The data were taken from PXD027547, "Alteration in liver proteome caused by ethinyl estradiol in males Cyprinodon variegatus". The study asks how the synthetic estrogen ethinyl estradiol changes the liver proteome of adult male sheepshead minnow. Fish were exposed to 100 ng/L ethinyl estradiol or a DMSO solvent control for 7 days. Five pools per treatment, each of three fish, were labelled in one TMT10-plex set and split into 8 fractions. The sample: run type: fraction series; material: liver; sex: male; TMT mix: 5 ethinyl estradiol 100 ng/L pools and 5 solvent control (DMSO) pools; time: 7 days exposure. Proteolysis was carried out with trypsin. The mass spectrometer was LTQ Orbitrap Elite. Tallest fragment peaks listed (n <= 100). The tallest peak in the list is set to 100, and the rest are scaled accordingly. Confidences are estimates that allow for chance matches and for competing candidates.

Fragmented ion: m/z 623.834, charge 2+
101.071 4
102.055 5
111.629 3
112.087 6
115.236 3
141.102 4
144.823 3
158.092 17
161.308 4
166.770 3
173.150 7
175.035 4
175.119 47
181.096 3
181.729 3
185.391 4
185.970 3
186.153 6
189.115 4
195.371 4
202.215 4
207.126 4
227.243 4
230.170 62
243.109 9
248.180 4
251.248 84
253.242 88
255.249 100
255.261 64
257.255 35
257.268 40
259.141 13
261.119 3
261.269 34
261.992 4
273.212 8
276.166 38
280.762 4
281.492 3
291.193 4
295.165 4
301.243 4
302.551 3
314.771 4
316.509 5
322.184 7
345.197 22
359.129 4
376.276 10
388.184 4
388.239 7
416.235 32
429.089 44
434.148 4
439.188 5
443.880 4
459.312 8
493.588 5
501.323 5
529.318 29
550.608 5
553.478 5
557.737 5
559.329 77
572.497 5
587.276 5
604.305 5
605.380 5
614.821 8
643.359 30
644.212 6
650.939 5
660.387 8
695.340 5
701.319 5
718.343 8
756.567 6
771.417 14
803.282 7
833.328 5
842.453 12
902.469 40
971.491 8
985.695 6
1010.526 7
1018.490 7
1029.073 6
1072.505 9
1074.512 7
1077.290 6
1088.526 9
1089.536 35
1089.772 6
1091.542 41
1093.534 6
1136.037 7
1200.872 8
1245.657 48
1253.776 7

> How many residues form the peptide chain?
Residues: 9.

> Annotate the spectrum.
175.119 (y1), 276.166 (y2), 604.305 (y5), 718.343 (y6), 902.469 (y8), 345.197 (b1), 416.235 (b2), 529.318 (b3), 643.359 (b4), 771.417 (b5), 842.453 (b6), 971.491 (b7), 158.092 (y1-NH3), 259.141 (y2-NH3), 388.184 (y3-NH3), 587.276 (y5-NH3), 701.319 (y6-NH3), 388.239 (a2), 501.323 (a3), 614.821 (precursor-H2O^2), 101.071 (imm. Q), 102.055 (imm. E), 112.087 (imm. R-NH3), 230.170 (whole tag)

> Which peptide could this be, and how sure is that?
  [TMT6plex]-DALNQAETR	99%

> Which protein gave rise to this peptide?
Nucleoprotein TPR (A0A3Q2D6B6), residues 1409 to 1417.

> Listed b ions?
b1, b2, b3, b4, b5, b6 and b7.

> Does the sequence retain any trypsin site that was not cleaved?
Count: 0.